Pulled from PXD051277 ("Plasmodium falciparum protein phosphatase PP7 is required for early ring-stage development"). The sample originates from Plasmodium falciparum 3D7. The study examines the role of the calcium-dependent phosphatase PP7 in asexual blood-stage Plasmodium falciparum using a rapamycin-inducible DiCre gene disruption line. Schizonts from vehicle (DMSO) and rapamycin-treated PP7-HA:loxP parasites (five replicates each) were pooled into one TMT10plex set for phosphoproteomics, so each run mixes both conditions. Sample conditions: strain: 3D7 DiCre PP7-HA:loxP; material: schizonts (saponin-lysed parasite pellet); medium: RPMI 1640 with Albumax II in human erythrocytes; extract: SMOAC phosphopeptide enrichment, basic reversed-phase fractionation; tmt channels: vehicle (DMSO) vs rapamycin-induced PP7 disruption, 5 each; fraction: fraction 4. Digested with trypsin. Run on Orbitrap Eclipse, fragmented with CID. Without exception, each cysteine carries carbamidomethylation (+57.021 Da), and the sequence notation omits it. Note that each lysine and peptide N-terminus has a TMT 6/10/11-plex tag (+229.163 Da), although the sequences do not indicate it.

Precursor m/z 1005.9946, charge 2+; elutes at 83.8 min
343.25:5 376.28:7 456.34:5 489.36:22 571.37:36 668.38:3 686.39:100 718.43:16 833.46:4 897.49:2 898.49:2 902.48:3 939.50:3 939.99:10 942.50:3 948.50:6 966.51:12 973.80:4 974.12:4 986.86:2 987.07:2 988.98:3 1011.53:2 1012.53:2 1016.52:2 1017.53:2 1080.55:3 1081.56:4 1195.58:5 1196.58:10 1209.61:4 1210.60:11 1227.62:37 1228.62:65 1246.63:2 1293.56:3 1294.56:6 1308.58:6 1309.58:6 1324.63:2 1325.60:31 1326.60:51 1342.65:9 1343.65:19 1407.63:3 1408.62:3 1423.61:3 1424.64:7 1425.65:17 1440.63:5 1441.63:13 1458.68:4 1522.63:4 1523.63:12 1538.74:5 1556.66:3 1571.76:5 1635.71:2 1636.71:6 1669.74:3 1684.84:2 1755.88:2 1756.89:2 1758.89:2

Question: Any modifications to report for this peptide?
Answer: Yes, namely phosphorylation on S8.

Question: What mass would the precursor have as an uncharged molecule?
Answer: First m/z − 1.00728, then × 2: 2009.975 Da.

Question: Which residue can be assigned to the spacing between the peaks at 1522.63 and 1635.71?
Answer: Difference 113.08, in line with leucine or isoleucine (L/I) (residue mass 113.08).

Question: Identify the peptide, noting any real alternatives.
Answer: IIDDPNNS(+79.97)DNDIK 99%

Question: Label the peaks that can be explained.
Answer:
mz,ion
343.25,b1
376.28,y1
456.34,b2
489.36,y2
571.37,b3
668.38,b4-18
686.39,b4
718.43,y4
833.46,y5
897.49,b6
898.49,b6 iso1
902.48,y6-98
1011.53,b7
1016.52,y7-98
1017.53,y7-98 iso1
1080.55,b8-98
1081.56,b8-98 iso1
1195.58,b9-98
1227.62,y9-98
1293.56,b9
1308.58,y9-17
1309.58,y9-17 iso1
1325.60,y9
1342.65,y10-98
1424.64,b11-98
1440.63,y10
1522.63,b11
1635.71,b12

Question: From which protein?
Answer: RNA-binding protein, putative (PF3D7_0716000, Q8IBU0), residues 128 to 140.